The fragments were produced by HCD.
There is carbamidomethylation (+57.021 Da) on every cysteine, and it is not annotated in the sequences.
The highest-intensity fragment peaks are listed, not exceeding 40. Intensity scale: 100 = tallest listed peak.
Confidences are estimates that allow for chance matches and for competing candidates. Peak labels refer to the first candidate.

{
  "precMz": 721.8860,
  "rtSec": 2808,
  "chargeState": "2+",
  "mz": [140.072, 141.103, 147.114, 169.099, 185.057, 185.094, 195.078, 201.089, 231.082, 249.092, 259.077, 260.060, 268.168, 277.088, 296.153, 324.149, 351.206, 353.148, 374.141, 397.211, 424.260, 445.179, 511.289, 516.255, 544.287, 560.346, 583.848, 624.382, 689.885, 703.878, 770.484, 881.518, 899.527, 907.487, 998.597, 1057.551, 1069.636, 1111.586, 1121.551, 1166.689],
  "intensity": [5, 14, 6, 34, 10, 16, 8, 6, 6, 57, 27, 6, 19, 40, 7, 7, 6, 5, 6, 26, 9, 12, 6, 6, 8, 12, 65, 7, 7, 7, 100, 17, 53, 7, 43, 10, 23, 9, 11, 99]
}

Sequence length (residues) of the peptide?
Number of residues: 13.

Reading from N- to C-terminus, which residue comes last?
Residue: lysine (K).

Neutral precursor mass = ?
Computed: 1441.757 Da. Method: (m/z − 1.00728) × 2.

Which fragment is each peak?
y1 +K	147.11
y5	560.35
y7 +PL	770.48
y8 +E	899.53
y9 +V	998.60
y10 +A	1069.64
y11 +P	1166.69
y11²⁺	583.85
b2 +M[Oxidation]E	277.09
b3 +P	374.14
b4 +A	445.18
y8-H2O	881.52
b2-H2O	259.08
a2	249.09
p-CH4SO²⁺	689.89
int. PA-CO	141.10
int. PA	169.10
int. PAV	268.17
int. EPAV	397.21
int. PLTQA	511.29

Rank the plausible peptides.
1) M[Oxidation]EPAVEPLTQALK | 0.99

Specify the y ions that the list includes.
y1, y5, y7, y8, y9, y10 and y11.

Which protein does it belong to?
Malonyl-CoA-acyl carrier protein transacylase, mitochondrial (MCAT, Q8IVS2), residues 274 to 286.